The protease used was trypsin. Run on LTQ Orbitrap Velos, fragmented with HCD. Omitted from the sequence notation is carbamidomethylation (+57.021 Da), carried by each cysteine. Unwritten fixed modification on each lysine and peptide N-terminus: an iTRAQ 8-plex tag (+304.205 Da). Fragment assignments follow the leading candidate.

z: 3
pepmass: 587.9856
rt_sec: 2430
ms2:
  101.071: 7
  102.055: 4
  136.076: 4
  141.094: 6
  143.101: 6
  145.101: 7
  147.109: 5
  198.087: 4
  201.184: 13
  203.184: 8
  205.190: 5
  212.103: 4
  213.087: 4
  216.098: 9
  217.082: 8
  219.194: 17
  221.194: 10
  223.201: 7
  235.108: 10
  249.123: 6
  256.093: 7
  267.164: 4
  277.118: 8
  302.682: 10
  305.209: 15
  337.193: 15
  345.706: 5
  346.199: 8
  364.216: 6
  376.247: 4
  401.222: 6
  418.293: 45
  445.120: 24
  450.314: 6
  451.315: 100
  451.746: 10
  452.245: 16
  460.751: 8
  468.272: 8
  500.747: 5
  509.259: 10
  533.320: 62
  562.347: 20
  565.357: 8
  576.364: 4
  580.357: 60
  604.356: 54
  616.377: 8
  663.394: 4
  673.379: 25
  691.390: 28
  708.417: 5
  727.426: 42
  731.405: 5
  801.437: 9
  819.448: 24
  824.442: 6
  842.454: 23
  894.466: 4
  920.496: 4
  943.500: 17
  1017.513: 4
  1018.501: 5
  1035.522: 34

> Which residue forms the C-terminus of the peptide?
The residue is lysine (K).

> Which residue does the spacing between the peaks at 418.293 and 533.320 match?
The match is aspartate (D): gap 115.027, residue mass 115.027.

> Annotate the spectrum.
451.315 -> y1, 580.357 -> y2, 727.426 -> y3, 364.216 -> y3 2+, 842.454 -> y4, 943.500 -> y5, 418.293 -> b1, 533.320 -> b2, 604.356 -> b3, 691.390 -> b4, 819.448 -> b5, 920.496 -> b6, 1035.522 -> b7, 562.347 -> y2-H2O, 824.442 -> y4-H2O, 673.379 -> b4-H2O, 801.437 -> b5-H2O, 1017.513 -> b7-H2O, 1018.501 -> b7-NH3, 576.364 -> a3, 663.394 -> a4, 198.087 -> int. SQ-H2O, 216.098 -> int. SQ, 217.082 -> int. TD, 249.123 -> int. FE-CO, 277.118 -> int. FE, 101.071 -> Imm-Q, 102.055 -> Imm-E, 305.209 -> whole tag

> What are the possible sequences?
IDASQTDFEK [very high, 99%]